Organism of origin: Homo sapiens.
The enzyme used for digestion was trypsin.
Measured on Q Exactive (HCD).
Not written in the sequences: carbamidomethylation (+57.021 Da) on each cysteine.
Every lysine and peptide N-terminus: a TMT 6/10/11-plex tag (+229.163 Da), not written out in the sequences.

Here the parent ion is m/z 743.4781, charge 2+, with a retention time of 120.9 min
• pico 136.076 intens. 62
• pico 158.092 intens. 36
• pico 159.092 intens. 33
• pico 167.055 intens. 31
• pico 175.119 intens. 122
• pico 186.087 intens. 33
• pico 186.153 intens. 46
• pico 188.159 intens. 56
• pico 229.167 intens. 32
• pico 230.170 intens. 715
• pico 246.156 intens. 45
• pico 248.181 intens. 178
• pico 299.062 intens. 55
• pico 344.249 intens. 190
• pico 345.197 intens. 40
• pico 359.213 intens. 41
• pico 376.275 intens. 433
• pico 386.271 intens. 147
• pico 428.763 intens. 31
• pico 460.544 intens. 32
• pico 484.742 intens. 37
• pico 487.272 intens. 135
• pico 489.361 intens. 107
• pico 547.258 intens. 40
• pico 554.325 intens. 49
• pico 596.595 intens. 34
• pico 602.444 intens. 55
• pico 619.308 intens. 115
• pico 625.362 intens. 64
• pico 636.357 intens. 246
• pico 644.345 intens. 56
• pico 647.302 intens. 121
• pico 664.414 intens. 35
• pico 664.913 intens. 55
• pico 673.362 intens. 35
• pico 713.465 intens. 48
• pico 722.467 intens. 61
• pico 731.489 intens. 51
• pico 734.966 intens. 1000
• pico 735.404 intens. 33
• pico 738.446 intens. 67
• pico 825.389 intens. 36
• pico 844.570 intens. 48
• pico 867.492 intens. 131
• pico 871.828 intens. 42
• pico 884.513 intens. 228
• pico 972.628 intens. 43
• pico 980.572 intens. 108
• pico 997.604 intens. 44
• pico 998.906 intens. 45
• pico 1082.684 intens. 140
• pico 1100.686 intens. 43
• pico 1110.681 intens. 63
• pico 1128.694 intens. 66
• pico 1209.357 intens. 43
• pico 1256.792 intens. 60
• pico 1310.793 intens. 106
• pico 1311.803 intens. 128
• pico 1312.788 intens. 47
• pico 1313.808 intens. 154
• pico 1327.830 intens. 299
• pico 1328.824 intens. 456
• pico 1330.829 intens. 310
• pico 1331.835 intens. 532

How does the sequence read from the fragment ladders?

The precursor's neutral mass is 1484.942 Da, given m/z 743.4781 and charge 2+.

y-ion ladder, read starting at the C-terminus, from H2O plus a proton (19.018):
y1 376.275: +357.257 = K(+229.16)
y2 489.361: +113.086 = L/I
y3 602.444: +113.083 = L/I
y4 731.489: +129.045 = E
y5 844.570: +113.081 = L/I
y? 972.628: +128.058 = a gap that fits Q, or A + G (order open)
y? 1100.686: +128.058 = Q
Remainder from the last y ion to MH+: 385.26 = R with the terminal +229.16

Reading from the N-terminal end, the b series starts at a proton (1.007):
b1 386.271: +385.264 = R with the terminal +229.16
b? 884.513: +498.242 = a gap, left open
b? 997.604: +113.091 = L/I
b? 1110.681: +113.077 = L/I
MH+ minus water minus the last b ion: 357.26 = K(+229.16)

Partial sequence: RQ[gap 128.058]LELLK. Leu and Ile weigh the same, so both are written L.

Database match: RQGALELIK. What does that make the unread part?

GA accounts for the 128.058 gap (calc. 128.059).
The whole peptide comes to 1484.944 Da, against 1484.942 measured.

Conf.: very strong
Peaks accounted for: 230.17 [intact tag], 376.28 [y1], 386.27 [b1], 489.36 [y2], 554.33 [b3-NH3], 602.44 [y3], 625.36 [b4-NH3], 731.49 [y4], 734.97 [precursor-NH3++], 738.45 [b5-NH3], 844.57 [y5], 867.49 [b6-NH3], 884.51 [b6], 972.63 [y7], 980.57 [b7-NH3], 997.60 [b7], 1082.68 [y8-H2O], 1100.69 [y8], 1110.68 [b8]